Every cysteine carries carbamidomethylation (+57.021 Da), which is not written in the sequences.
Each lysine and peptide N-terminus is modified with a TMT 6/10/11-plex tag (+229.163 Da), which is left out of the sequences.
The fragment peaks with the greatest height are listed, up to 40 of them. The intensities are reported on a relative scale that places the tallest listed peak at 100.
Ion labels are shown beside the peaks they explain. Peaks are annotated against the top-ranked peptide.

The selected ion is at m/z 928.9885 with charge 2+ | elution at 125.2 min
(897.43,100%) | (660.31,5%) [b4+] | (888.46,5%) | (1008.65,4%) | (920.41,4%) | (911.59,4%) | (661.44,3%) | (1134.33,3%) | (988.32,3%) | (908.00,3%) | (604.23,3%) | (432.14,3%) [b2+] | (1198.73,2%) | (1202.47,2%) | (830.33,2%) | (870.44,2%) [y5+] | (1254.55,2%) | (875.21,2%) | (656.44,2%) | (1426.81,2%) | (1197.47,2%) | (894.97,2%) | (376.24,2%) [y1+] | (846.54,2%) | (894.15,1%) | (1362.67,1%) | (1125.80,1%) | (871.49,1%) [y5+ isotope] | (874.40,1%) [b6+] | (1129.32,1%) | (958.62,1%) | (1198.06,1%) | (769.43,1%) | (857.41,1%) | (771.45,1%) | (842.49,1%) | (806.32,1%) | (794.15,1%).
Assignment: SDLDTLLSM[+15.9949]EMK (50%); else SDLDTLLSMEM[+15.9949]K (35%)
Organism: Mus musculus

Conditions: Derived from Mus musculus. Sample details: strain: C57BL/6J background; material: hippocampus; time: postnatal day 20; extract: total proteome (phospho-enrichment flow-through), high-pH reversed-phase fraction; tmt mix: 5 control and 5 Ndr1/2 double knockout hippocampi; fraction: high-pH fraction 4. Protease for the digest: trypsin. Peptides were fragmented with CID and the spectra were recorded on Orbitrap Eclipse. Fragment masses are of low resolution, good to about 0.5 m/z.